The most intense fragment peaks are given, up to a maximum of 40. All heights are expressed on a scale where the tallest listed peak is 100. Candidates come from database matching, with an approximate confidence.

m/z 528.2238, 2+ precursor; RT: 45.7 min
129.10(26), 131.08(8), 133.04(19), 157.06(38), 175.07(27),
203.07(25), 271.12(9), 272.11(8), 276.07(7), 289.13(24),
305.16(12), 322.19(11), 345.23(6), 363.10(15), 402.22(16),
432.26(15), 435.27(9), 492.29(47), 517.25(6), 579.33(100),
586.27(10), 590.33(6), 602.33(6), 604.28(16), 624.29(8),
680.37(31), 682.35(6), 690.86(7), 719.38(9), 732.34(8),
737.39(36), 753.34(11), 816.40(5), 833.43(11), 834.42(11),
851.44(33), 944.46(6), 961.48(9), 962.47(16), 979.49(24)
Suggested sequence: GGGMENMGRF
Confidence: probable
Other possibilities: none
PTMs: none; Molecular formula: C42H66N14O14S2; Share of listed intensity explained: 6%; Backbone bonds with an ion: 3 of 9; Organism: Homo sapiens; Measured neutral mass: 1054.433 Da; Residues whose order the peaks leave open: G1-M4, N6-G8, R9-F10
Fragment annotation:
y2-NH3 305.16
y2 322.19
y5 624.29
y6 753.34

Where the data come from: The sample analysed here came from Homo sapiens. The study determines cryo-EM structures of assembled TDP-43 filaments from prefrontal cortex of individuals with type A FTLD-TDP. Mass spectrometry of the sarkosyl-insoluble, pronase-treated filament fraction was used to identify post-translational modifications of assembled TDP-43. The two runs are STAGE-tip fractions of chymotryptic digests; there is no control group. Enzyme: chymotrypsin. Precursors were fragmented using HCD; instrument: Orbitrap Eclipse.